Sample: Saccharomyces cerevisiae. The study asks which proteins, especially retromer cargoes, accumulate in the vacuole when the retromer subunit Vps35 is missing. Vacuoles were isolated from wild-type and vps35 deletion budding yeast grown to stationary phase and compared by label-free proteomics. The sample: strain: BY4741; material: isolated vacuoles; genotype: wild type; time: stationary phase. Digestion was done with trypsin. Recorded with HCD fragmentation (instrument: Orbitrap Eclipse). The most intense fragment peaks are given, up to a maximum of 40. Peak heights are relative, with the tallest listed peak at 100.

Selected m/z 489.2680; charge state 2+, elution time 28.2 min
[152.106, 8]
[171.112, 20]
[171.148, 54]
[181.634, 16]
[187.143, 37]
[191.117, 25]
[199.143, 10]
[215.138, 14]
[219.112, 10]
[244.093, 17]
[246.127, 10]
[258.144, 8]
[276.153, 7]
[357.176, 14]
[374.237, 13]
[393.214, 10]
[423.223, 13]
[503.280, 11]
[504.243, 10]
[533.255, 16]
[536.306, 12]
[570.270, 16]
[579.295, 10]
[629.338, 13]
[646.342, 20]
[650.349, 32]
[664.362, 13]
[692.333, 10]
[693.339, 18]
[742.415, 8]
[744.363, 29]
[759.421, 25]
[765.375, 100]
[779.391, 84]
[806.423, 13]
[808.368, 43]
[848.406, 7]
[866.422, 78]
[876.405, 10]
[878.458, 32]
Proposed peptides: {"VVDQLFEK": "high, 99%"}
Error: -1.5 ppm
Intensity explained: 29%
Cleavages seen: 6 of 7
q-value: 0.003
From protein: 26S proteasome regulatory subunit RPN6 (RPN6, Q12377)
Residues: 422-429
Neutral mass: 976.521 Da
Residues whose order the peaks leave open: E7-K8
Identified fragments: {"276.153": "y2", "423.223": "y3", "536.306": "y4", "664.362": "y5", "779.391": "y6", "878.458": "y7", "199.143": "b2", "258.144": "y2-H2O", "171.148": "a2", "357.176": "int. DQL", "504.243": "int. DQLF"}
Likely also present: LTDFENLK/2 at m/z 490.26, with b2 215.138, y3 374.237, y4 503.280, y5 650.349, y6 765.375, y7 866.422